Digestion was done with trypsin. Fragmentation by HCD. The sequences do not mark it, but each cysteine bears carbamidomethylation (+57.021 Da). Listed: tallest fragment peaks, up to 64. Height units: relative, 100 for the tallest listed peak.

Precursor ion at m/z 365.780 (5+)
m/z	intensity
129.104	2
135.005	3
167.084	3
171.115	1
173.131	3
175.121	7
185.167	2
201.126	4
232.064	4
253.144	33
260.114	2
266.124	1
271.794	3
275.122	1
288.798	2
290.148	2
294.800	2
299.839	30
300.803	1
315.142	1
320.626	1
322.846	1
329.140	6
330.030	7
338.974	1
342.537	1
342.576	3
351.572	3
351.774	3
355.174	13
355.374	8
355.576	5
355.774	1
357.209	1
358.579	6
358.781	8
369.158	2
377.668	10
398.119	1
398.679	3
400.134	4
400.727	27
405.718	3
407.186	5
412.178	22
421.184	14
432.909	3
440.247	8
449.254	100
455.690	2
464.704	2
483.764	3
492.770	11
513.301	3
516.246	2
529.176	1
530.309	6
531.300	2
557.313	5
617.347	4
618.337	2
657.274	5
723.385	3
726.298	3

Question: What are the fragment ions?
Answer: 175.121 = y1, 290.148 = y2, 557.313 = y5, 357.209 = y6^2, 400.727 = y7^2, 449.254 = y8^2, 299.839 = y8^3, 492.770 = y9^2, 657.274 = b5, 329.140 = b5^2, 377.668 = b6^2, 421.184 = b7^2, 464.704 = b8^2, 440.247 = y8-H2O^2, 483.764 = y9-H2O^2, 320.626 = b5-NH3^2, 369.158 = b6-NH3^2, 412.178 = b7-H2O^2, 171.115 = GL internal, 400.134 = HM[Oxidation]D internal, 529.176 = HM[Oxidation]DE internal

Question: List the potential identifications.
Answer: KHM[Oxidation]DEPSSPSRPGLDR, high, 99%

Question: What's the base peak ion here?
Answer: The ion y8^2 accounts for m/z 449.254: the last 8 residues (PSRPGLDR), charge 2+.

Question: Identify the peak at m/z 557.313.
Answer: The ion observed at m/z 557.313 is y5. It represents the last 5 residues (PGLDR), charge 1+.